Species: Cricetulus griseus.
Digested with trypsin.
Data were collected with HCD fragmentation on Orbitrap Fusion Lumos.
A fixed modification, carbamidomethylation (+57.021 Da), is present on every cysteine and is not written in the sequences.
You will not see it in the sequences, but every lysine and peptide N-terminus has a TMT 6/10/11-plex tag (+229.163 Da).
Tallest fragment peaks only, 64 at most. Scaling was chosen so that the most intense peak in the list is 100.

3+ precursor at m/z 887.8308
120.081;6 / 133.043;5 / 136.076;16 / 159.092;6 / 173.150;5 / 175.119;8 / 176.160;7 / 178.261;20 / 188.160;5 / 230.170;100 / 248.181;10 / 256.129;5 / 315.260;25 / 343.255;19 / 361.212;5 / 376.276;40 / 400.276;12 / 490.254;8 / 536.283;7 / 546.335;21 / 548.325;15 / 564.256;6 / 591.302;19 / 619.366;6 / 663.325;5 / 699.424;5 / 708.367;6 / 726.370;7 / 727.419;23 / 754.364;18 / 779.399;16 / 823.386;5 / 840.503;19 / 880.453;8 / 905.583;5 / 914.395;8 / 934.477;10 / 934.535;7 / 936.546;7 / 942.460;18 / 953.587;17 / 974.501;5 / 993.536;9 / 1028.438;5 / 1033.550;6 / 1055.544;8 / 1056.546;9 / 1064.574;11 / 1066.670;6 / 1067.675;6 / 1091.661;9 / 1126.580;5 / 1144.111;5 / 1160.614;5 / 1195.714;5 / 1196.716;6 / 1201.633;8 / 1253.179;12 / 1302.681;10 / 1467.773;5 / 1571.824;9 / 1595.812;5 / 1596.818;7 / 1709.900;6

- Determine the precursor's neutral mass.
  2660.471 Da, calculated as (m/z − 1.00728) × 3.

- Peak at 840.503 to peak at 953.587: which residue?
  It works out to 113.084, which fits leucine or isoleucine (L/I) (residue mass 113.084).

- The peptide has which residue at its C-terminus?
  Lysine (K)

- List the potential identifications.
  IGPTELLIEMEDWKGDK 99%

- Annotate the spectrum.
  376.276 = y1 | 548.325 = y3 | 905.583 = y4 | 1091.661 = y5 | 546.335 = y5++ | 1595.812 = y9 | 343.255 = b1 | 400.276 = b2 | 727.419 = b5 | 840.503 = b6 | 953.587 = b7 | 1066.670 = b8 | 1195.714 = b9 | 315.260 = a1 | 699.424 = a5 | 256.129 = int(GPT) | 159.092 = imm W | 230.170 = intact tag | 1067.675 = b8 iso1 | 1196.716 = b9 iso1 | 1596.818 = y9 iso1

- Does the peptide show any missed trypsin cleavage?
  1, namely after K14.

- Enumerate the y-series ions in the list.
  y1, y3, y4, y5 and y9.

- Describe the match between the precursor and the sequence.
  m/z (calc) = 887.8307; error = +0.1 ppm.